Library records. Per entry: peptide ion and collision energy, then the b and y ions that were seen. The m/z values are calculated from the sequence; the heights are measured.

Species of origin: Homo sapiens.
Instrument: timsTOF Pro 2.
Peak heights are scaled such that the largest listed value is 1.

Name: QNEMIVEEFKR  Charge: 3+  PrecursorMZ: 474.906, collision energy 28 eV
404.222[1.00] y6(2+)
579.325[0.43] y4
647.827[0.48] y10(2+)
708.367[0.45] y5
807.436[0.54] y6
920.520[0.26] y7

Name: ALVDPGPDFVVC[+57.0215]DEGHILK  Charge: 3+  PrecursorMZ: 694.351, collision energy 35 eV
399.224[0.53] b4
406.219[0.37] y7(2+)
486.234[0.55] y8(2+)
510.340[0.49] y4
553.298[0.89] b6
567.361[0.58] y5
696.404[0.29] y6
764.877[0.80] y13(2+)
765.378[0.93] b8
793.388[0.48] y14(2+)
811.431[0.45] y7
841.914[0.97] y15(2+)
899.427[0.85] y16(2+)
948.962[0.50] y17(2+)
971.461[1.00] y8
1011.515[0.59] b10
1070.530[0.62] y9
1169.598[0.45] y10

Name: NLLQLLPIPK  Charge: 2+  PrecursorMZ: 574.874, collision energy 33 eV
228.134[0.52] b2
244.166[0.54] y2
341.218[0.37] b3
454.302[0.35] y4
567.386[1.00] y5
680.471[0.45] y6
792.498[0.38] b7
808.529[0.75] y7
905.582[0.35] b8
921.613[0.55] y8

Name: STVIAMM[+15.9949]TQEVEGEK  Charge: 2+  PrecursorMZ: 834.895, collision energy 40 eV
401.239[0.80] b4
462.219[0.73] y4
472.277[1.00] b5
690.330[0.98] y6
1066.472[0.67] y9
1197.513[0.50] y10
1207.570[0.16] b11
1268.550[0.62] y11